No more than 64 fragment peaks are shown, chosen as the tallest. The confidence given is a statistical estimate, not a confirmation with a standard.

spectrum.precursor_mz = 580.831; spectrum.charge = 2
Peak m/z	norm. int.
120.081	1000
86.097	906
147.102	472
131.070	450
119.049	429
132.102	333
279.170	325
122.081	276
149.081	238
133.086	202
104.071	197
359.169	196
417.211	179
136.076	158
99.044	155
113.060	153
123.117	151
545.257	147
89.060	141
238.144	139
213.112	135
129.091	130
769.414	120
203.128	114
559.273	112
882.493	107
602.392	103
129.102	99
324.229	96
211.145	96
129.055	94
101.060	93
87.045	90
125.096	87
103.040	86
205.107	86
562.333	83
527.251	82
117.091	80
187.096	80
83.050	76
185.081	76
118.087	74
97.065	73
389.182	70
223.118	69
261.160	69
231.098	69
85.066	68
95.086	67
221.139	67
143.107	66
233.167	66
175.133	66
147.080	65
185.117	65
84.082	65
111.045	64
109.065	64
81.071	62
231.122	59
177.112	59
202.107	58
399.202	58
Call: TETNLPLLFL
Match probability: 0.99
Alternative assignments: none close
Mods: none | Chemical formula: C55H89N11O16 | Explained intensity: 33% | Backbone bonds with an ion: 5 of 9 | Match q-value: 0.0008 | From protein: Glycerol-3-phosphate acyltransferase 1, mitochondrial (GPAM, Q9HCL2) | Protein's organism: Homo sapiens | Neutral mass: 1159.647 Da
Annotated peaks: immonium F = 120.081; immonium L/I = 86.097; y1 = 132.102; y2 = 279.170; b7 = 769.414; b5 = 559.273; b8 = 882.493; y5 = 602.392; internal LPL = 324.229; y2-H2O = 261.160; b2 = 231.098

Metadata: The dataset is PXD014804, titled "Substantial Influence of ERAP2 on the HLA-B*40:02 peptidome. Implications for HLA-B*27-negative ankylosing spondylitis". The sample was obtained from Homo sapiens. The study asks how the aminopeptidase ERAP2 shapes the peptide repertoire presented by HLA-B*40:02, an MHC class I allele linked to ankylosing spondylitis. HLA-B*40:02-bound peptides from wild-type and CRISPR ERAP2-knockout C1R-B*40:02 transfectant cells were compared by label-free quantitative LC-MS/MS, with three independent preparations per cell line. Digestion enzyme: none used. Fragmentation by HCD; spectra measured on Q Exactive.